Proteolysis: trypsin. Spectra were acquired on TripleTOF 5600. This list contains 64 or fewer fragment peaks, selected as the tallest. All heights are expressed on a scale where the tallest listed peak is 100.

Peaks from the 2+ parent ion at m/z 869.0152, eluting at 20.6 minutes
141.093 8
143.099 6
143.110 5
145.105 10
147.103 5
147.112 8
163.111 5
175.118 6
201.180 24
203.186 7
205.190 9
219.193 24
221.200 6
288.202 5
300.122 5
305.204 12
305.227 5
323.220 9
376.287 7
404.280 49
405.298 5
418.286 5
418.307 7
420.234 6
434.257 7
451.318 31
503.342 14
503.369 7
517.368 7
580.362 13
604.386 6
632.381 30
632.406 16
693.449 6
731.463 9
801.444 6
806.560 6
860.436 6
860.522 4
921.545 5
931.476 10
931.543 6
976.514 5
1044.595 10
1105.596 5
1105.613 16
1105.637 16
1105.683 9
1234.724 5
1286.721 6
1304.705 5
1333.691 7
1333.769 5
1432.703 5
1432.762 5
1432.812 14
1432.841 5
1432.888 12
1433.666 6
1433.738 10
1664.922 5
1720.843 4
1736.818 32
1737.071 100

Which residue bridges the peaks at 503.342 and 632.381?
Delta = 129.039; match: glutamate (E) (residue mass 129.043).

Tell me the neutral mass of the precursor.
1736.016 Da, found by subtracting 1.00728 from the m/z and multiplying the difference by 2.

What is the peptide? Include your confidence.
(+304.21)-VVEPSDIIEK(+304.21)
Est. probability: 99%

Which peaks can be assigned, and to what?
451.318: y1; 580.362: y2; 693.449: y3; 921.545: y5; 1105.637: y7; 1333.769: y9; 404.280: b1; 503.342: b2; 632.381: b3; 1044.595: b7; 1286.721: b9; 376.287: a1; 604.386: a3

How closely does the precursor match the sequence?
The m/z should be 869.0163 in theory, so the error is -1.3 ppm.

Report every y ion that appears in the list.
y1, y2, y3, y5, y7 and y9.

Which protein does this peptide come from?
Methanethiol oxidase (Ahy_B04g069106, A0A444ZBQ0), residues 127 to 136 (shared; other genes: 1).

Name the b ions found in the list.
b1, b2, b3, b7 and b9.